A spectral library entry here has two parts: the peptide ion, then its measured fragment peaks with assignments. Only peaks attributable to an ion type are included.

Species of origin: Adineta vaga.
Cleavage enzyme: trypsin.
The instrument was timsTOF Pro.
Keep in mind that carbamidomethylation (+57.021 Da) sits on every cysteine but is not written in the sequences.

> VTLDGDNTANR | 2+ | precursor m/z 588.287
    (296.199, 7) = b3-H2O+
    (330.165, 6) = internal TLD
    (360.198, 9) = y3+
    (461.248, 7) = y4+
    (488.226, 8) = y9++
    (575.290, 16) = y5+
    (579.276, 15) = prec-H2O++
    (690.319, 16) = y6+
    (747.339, 59) = y7+
    (844.353, 7) = y8-H2O+
    (845.347, 12) = y8-NH3+
    (862.364, 100) = y8+
    (958.431, 5) = y9-NH3+
    (975.449, 72) = y9+
    (1076.496, 20) = y10+
How sure: high, 99%

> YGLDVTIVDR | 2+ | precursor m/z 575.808
    (389.219, 10) = y3+
    (449.209, 15) = b4+
    (502.299, 8) = y4+
    (567.306, 14) = prec-NH3++
    (603.348, 100) = y5+
    (702.415, 53) = y6+
    (817.444, 92) = y7+
    (930.533, 7) = y8+
    (987.551, 44) = y9+
How sure: high, 99%

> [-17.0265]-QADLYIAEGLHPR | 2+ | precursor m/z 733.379
    (249.161, 2) = internal LY-CO
    (272.173, 9) = y2+
    (277.157, 2) = internal LY
    (298.102, 1) = b3+
    (383.194, 54) = a4+
    (390.216, 2) = y7++
    (409.229, 12) = y3+
    (411.188, 46) = b4+
    (446.752, 4) = y8++
    (522.320, 3) = y4+
    (528.283, 7) = y9++
    (546.260, 13) = a5+
    (574.253, 46) = b5+
    (579.337, 43) = y5+
    (584.829, 3) = y10++
    (687.338, 19) = b6+
    (690.363, 2) = y6-H2O+
    (708.380, 42) = y6+
    (724.874, 3) = prec-NH3++
    (758.373, 4) = b7+
    (762.381, 2) = y7-NH3+
    (779.417, 100) = y7+
    (874.497, 3) = y8-H2O+
    (892.499, 58) = y8+
    (944.438, 1) = b9+
    (1038.534, 1) = y9-NH3+
    (1055.566, 25) = y9+
    (1194.565, 2) = b11+
How sure: high, 99%